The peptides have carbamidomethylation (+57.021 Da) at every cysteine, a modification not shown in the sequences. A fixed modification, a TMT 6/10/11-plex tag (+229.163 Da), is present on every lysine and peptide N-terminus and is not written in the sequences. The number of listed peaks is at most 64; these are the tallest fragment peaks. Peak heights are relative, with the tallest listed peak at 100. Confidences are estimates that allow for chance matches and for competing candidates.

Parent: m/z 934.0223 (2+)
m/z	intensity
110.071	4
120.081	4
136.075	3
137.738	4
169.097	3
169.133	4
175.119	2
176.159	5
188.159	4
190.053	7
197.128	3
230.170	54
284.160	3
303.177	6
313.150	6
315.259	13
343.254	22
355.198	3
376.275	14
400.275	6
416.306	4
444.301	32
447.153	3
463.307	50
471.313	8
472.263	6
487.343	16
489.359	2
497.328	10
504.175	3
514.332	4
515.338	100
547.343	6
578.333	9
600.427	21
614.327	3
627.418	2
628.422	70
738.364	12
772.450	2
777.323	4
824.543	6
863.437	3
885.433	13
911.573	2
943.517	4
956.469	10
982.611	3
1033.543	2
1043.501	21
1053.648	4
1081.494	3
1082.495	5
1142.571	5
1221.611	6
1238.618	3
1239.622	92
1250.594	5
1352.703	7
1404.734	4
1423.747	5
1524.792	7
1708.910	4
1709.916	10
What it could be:
* LTAIPVSAFCDSK (confidence 0.99)
Calculated monoisotopic mass: 1866.0327 Da
Precursor mass error: -1.4 ppm
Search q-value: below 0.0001
From protein: Kynurenine--oxoglutarate transaminase 3 (Kyat3, Q71RI9)
Protein positions: 408-420
Taxon: Mus musculus
Fragment annotation:
mz,ion
120.081,immonium F
169.133,internal PV-CO
197.128,internal PV
230.170,cleaved tag
284.160,internal PVS
315.259,a_1
343.254,b_1
355.198,internal PVSA
376.275,y_1
416.306,a_2
444.301,b_2
463.307,y_2
487.343,a_3
497.328,b_3-H2O
515.338,b_3
578.333,y_3
600.427,a_4
628.422,b_4
738.364,y_4
824.543,b_6
885.433,y_5
911.573,b_7
956.469,y_6
982.611,b_8
1043.501,y_7
1142.571,y_8
1221.611,y_9-H2O
1239.622,y_9
1352.703,y_10
1404.734,b_11
1423.747,y_11
1524.792,y_12

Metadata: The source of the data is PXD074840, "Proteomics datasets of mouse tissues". Sampled organism(s): Mus musculus. Conditions of this sample: strain: C57BL/6N; sex: male and female mixed in TMT set. Digestion enzyme: trypsin. The spectra come from Orbitrap Exploris 240, and fragmentation was by HCD.